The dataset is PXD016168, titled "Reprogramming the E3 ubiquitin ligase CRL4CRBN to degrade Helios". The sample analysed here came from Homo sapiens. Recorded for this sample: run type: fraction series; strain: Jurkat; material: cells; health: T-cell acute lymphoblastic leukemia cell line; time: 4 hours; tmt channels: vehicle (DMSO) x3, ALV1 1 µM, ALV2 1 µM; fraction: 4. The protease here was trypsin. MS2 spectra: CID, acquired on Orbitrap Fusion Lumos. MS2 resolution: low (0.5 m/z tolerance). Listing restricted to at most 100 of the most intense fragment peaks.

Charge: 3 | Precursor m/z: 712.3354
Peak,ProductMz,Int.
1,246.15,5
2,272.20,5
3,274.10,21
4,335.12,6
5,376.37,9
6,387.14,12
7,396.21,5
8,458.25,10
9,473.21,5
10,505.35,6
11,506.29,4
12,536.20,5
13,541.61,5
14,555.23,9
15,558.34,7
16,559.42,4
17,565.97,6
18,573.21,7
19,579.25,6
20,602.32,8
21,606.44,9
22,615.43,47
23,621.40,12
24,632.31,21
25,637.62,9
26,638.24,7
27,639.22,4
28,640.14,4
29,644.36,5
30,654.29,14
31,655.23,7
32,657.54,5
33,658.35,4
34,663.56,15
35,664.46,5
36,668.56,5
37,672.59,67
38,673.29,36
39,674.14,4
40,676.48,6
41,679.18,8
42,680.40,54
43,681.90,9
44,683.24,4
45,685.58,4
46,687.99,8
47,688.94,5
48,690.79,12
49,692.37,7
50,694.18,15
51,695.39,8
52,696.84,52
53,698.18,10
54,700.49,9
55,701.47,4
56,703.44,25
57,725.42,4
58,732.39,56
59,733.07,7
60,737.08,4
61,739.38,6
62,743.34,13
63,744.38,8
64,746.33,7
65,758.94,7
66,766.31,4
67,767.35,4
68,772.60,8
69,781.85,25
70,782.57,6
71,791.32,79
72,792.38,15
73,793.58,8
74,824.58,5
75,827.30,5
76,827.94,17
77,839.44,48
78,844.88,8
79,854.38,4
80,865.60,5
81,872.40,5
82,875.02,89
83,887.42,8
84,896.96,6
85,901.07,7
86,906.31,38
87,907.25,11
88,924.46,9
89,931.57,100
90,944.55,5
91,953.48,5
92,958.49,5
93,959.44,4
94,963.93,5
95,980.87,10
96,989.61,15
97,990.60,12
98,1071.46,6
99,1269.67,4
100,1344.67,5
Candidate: SWLADVAEK[TMT6plex]DPDEDC[Carbamidomethyl]R
Confidence in the match: 99%
PTMs: a TMT 6/10/11-plex tag on K9 and carbamidomethylation on C15 | Precursor mass error: +0.2 ppm | Matched intensity: 62% | Bonds covered: 13 of 15 | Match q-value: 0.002 | Source protein: Telomere length regulation protein TEL2 homolog (TELO2, Q9Y4R8) | Neutral mass: 2133.984 Da
Annotated peaks: 335.12 = y2; 579.25 = y4; 694.18 = y5; 791.32 = y6; 906.31 = y7; 632.31 = y8++; 696.84 = y9++; 732.39 = y10++; 781.85 = y11++; 839.44 = y12++; 875.02 = y13++; 931.57 = y14++; 621.40 = y14+++; 274.10 = b2; 387.14 = b3; 458.25 = b4; 573.21 = b5; 743.34 = b7; 872.40 = b8; 615.43 = b9++; 1344.67 = b10; 672.59 = b10++; 901.07 = b14++; 980.87 = b15++; 687.99 = y9-H2O++; 555.23 = b5-H2O; 654.29 = b6-H2O; 725.42 = b7-H2O; 854.38 = b8-H2O; 606.44 = b9-H2O++; 246.15 = a2; 644.36 = a6; 655.23 = b6-H2O isotope; 744.38 = b7 isotope; 792.38 = y6 isotope; 907.25 = y7 isotope